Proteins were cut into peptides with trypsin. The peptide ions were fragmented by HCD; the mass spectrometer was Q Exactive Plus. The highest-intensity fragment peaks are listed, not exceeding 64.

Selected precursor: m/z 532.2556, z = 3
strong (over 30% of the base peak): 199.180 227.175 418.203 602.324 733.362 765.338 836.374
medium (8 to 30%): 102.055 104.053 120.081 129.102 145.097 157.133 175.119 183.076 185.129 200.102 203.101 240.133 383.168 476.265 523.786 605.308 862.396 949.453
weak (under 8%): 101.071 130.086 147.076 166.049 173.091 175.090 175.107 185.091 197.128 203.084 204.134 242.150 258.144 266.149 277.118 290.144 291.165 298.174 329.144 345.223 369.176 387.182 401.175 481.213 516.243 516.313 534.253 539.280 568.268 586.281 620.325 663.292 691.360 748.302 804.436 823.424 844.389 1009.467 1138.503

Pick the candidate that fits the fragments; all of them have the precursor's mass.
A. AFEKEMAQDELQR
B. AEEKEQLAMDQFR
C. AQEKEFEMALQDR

Answer C: AQEKEFEMALQDR.

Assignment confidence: 99%
Assigned peaks: 101.071: immonium Q, 102.055: immonium E, 104.053: immonium M, 120.081: immonium F, 175.119: y1, 183.076: b2-NH3, 200.102: b2, 266.149: y4^2+, 290.144: y2, 329.144: b3, 401.175: y3-NH3, 418.203: y3, 534.253: int EKEF, 568.268: b5-H2O, 586.281: b5, 602.324: y5, 733.362: b6, 844.389: b7-H2O, 862.396: b7, 1009.467: y8, 1138.503: y9
Apparently also in the isolation window: ILAC[+57.0215]EMGIR (2+), giving 227.175: b2, 345.223: y3, 476.265: y4, 605.308: y5, 765.338: y6, 836.374: y7, 949.453: y8